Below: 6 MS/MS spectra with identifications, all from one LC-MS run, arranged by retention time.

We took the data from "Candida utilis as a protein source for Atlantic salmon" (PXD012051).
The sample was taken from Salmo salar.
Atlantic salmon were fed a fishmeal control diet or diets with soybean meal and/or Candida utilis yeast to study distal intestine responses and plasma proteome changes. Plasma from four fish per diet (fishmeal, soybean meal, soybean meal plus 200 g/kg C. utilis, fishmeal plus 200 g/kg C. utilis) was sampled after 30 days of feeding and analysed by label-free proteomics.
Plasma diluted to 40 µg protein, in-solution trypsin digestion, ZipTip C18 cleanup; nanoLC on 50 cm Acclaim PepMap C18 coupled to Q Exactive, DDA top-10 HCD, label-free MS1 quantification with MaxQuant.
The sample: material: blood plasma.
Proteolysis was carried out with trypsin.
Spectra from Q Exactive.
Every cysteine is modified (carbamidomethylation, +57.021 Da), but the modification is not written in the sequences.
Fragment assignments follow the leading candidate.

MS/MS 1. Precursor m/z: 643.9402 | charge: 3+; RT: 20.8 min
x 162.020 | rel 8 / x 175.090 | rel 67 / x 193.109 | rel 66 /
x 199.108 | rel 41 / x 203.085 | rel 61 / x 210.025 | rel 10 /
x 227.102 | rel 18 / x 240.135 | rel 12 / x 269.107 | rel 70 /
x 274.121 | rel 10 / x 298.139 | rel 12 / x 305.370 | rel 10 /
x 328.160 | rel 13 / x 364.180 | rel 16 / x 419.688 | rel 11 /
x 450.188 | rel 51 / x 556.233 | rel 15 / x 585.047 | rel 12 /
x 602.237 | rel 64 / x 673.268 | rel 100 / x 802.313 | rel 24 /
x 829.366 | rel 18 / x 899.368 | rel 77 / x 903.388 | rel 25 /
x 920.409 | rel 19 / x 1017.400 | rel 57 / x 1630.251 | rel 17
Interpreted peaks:
a2 175.09
int. PE-CO 199.11
b2 203.09
int. PE 227.10
b3 274.12
int. PEA 298.14
y3 328.16
y9^2 450.19
b10-NH3^2 556.23
y6 602.24
y7 673.27
y8 802.31
y9 899.37
b8 903.39
Shortlist:
1. AMAQEKDEQPEAGGCTHA 90%

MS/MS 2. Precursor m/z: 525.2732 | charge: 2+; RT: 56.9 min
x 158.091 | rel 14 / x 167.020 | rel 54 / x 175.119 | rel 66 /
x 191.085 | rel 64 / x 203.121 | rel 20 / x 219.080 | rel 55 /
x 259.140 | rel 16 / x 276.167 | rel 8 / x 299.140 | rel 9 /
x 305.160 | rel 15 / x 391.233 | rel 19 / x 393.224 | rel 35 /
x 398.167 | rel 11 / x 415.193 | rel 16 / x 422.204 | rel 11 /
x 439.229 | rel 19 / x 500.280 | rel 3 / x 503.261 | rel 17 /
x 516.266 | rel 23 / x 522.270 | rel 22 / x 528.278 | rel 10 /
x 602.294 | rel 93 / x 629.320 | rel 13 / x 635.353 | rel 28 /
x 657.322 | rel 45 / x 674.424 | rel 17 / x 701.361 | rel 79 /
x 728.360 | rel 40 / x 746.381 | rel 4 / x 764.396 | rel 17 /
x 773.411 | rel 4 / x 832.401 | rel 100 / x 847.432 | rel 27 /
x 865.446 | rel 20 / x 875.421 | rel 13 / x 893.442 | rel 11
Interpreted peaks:
y1-NH3 158.09
y1 175.12
y2-NH3 305.16
y3 393.22
b3-NH3 398.17
b3 415.19
precursor-H2O^2 516.27
y4 522.27
b4 528.28
y5 635.35
b5 657.32
b6 728.36
y6-H2O 746.38
y6 764.40
y7-H2O 847.43
y7 865.45
b7 875.42
Shortlist:
1. (+27.99)-RTELEAFR 85%

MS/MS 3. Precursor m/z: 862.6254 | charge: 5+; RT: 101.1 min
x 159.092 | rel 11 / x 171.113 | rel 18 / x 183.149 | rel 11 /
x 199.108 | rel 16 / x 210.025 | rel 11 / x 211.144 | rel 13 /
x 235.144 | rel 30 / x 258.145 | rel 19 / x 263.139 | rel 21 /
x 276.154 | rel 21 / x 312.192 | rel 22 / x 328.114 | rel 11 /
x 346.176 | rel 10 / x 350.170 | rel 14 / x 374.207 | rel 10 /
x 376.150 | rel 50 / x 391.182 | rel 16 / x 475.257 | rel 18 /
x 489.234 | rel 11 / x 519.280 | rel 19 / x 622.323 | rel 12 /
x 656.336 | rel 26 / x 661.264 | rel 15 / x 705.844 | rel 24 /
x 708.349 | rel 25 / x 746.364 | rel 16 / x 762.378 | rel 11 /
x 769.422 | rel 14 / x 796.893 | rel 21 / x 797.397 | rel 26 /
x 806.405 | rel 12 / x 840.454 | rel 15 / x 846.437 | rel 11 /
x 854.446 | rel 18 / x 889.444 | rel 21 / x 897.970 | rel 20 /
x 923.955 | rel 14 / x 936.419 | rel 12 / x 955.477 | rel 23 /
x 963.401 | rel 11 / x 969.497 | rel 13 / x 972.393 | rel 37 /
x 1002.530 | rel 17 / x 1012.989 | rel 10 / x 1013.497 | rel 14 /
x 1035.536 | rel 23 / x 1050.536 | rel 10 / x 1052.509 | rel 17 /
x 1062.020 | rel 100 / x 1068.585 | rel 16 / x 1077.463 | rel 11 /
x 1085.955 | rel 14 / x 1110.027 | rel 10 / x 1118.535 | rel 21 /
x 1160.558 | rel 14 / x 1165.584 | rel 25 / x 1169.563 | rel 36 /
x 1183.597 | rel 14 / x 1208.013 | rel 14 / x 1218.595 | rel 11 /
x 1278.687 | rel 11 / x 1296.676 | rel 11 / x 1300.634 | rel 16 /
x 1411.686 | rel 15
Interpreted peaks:
a2 171.11
int. PL-CO 183.15
b2 199.11
int. PL 211.14
int. VY-CO 235.14
y2-H2O 258.15
int. VY 263.14
y2 276.15
b3 312.19
int. PDD 328.11
int. SVY 350.17
int. PLY 374.21
int. PYD 376.15
y3 391.18
b4 475.26
int. PYDI 489.23
y4 519.28
b5 622.32
y5 656.34
int. PGMPYD 661.26
b12^2 705.84
b13^2 762.38
y6 769.42
b14-H2O^2 796.89
b14-NH3^2 797.40
y7 840.45
b15-H2O^2 846.44
y15^2 854.45
y16-NH3^2 889.44
y16^2 897.97
y17^2 955.48
y8 969.50
y18^2 1012.99
y18^2 iso1 1013.50
b9 1035.54
y19-H2O^2 1052.51
y9 1068.59
y20-NH3^2 1110.03
y20^2 1118.54
y21-NH3^2 1160.56
y10-H2O 1165.58
y10 1183.60
y22^2 1218.60
y11-H2O 1278.69
y11 1296.68
y12 1411.69
Shortlist:
1. TPLYFKPGMPYDISVYVTNPDDSPAKDIDVEALHKDEK as its M+1 isotope 85%
2. TPLYFKPGMPYDISVYVTN(+0.98)PDDSPAKDIDVEALHKDEK 10%
A deamidated peptide is hard to tell from a heavier isotope of the unmodified one.

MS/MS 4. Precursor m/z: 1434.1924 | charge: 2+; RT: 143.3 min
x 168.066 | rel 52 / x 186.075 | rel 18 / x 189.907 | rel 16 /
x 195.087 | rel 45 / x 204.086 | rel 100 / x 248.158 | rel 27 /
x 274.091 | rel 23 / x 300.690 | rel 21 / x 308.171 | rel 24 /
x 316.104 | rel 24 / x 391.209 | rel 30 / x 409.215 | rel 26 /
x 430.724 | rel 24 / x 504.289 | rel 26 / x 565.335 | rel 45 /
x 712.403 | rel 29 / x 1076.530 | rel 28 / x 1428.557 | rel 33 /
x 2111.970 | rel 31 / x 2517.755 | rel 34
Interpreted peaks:
b2 195.09
y2 248.16
b3 308.17
b4-H2O 391.21
b4 409.22
b5-H2O 504.29
y5 565.34
y6 712.40
Shortlist:
1. HGITIM(+15.99)NQIDECVGNLDDLFGFLTK as its M+1 isotope 85%

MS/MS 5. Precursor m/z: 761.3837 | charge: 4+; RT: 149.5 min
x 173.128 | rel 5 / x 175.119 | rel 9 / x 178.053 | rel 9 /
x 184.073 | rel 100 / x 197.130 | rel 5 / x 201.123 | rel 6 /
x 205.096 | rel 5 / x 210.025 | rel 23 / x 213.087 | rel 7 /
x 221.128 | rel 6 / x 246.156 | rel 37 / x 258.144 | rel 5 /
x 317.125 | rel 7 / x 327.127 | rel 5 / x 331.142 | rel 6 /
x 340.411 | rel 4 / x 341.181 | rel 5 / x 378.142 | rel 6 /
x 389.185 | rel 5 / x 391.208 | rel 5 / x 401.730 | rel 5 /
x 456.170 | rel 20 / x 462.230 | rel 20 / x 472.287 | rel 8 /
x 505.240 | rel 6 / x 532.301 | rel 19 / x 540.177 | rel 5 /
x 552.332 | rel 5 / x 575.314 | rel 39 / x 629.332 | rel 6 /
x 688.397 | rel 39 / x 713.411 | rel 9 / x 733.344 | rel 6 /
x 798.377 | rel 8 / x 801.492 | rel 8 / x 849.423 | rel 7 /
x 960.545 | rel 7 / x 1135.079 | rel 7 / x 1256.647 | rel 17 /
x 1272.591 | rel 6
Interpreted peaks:
y1 175.12
y2 246.16
int. GLS 258.14
int. PDN 327.13
int. LCG 331.14
int. PDNE 456.17
y4 462.23
y5 575.31
y6 688.40
y11 1256.65
Shortlist:
1. IGLSELFDSTNLCGLYPDNELLLTDAR as its M+3 isotope 85%

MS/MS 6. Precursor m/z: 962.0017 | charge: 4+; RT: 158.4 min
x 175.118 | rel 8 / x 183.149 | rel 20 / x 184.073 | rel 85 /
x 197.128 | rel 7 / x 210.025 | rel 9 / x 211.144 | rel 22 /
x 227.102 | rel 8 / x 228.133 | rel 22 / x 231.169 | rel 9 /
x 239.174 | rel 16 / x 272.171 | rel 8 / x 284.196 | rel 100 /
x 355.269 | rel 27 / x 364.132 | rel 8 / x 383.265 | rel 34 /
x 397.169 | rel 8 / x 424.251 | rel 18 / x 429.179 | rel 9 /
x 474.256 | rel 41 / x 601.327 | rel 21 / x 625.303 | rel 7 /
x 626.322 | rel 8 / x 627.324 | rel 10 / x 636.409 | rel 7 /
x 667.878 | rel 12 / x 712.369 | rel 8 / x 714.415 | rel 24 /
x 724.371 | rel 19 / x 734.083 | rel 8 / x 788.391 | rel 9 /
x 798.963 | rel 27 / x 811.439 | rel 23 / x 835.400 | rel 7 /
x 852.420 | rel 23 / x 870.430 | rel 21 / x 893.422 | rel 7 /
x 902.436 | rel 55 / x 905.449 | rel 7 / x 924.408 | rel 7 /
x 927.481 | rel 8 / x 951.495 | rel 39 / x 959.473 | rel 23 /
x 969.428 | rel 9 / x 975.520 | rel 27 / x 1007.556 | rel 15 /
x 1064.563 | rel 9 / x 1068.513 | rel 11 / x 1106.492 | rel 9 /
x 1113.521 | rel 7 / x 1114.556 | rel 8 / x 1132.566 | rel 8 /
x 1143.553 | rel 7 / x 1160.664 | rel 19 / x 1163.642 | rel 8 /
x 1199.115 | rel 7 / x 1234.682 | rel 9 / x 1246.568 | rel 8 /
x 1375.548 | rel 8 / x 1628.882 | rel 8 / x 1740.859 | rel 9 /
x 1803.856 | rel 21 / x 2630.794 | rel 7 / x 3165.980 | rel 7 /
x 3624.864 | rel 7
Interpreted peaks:
b3 284.20
a4 355.27
b4 383.27
int. PVVQ 424.25
int. PEMA 429.18
y4 474.26
int. PEMAPV 625.30
int. PVVQVL 636.41
b8 811.44
y23^3 870.43
y16-H2O^2 893.42
y16^2 902.44
y8 969.43
b10 1007.56
y9 1106.49
b12 1234.68
y16 1803.86
Shortlist:
1. LAVVPEMAPVVQVLVYSMLPSETVIAHSM(+15.99)NFPTEK as its M+2 isotope 90%